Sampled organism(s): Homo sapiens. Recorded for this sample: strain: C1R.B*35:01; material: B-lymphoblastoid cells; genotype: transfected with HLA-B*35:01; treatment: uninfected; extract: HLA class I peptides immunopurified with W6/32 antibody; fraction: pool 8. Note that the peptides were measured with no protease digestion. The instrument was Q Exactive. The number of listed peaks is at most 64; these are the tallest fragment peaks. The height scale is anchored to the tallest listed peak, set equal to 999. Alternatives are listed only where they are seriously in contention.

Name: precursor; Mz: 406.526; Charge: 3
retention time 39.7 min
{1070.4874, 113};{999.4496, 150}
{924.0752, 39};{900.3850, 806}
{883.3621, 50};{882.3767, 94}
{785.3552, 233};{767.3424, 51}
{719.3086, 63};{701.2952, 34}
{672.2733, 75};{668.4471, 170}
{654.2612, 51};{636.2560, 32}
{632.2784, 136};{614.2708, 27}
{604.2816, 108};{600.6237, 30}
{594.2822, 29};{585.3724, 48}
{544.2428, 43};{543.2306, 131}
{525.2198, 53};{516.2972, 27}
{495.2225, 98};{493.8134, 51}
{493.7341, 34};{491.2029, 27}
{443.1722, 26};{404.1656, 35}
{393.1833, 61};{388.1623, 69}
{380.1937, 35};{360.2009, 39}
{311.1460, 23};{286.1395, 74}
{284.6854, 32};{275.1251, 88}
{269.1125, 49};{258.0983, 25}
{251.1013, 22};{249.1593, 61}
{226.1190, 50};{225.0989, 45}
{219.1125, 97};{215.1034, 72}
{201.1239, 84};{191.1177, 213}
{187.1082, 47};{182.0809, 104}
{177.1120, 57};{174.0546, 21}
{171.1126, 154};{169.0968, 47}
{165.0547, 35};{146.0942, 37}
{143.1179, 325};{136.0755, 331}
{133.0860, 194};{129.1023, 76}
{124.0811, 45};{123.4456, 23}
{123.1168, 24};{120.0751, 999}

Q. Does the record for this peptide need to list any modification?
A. No modifications to list.

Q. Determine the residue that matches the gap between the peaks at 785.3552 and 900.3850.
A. The two peaks differ by 115.0298; this matches aspartate (D), residue mass 115.0269.

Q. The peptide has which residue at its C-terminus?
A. It is tyrosine (Y).

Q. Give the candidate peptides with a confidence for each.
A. FAVDLEHHSY
Confidence: 99%

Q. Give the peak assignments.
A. 136.0755 [Y immonium]; 143.1179 [internal-AV-CO]; 171.1126 [internal-AV]; 182.0809 [y1+]; 187.1082 [internal-VD-CO]; 191.1177 [a2+]; 215.1034 [internal-VD]; 219.1125 [b2+]; 225.0989 [internal-HS]; 251.1013 [y2-H2O+]; 269.1125 [y2+]; 275.1251 [internal-HH]; 286.1395 [internal-AVD]; 380.1937 [internal-LEH]; 388.1623 [y3-H2O+]; 393.1833 [y6++]; 404.1656 [internal-EHH]; 491.2029 [internal-EHHS]; 495.2225 [internal-DLEH]; 525.2198 [y4-H2O+]; 543.2306 [y4+]; 654.2612 [y5-H2O+]; 672.2733 [y5+]; 767.3424 [y6-H2O+]; 785.3552 [y6+]; 882.3767 [y7-H2O+]; 900.3850 [y7+]; 999.4496 [y8+]; 1070.4874 [y9+]

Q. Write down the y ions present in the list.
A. y1, y2, y4, y5, y6, y7, y8 and y9.